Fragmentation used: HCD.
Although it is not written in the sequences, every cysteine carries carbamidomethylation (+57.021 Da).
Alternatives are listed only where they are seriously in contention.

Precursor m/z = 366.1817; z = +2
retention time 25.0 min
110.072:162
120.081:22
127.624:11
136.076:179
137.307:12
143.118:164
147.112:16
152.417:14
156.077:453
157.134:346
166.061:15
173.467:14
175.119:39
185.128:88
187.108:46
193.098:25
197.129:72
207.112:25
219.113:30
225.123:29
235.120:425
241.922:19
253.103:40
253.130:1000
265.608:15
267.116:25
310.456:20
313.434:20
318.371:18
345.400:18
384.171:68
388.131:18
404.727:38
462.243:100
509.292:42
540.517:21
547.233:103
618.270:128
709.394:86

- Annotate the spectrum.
  110.072 → imm H
136.076 → imm Y
156.077 → y1
157.134 → a2
185.128 → b2
235.120 → y2-H2O
253.130 → y2
384.171 → y3
547.233 → y4
618.270 → y5

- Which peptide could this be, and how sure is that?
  {"LAYMPH": "almost certain"}

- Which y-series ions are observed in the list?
  y1, y2, y3, y4 and y5.

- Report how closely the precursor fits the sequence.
  The theoretical value, m/z 366.1809, yields a relative error of +2.2 ppm.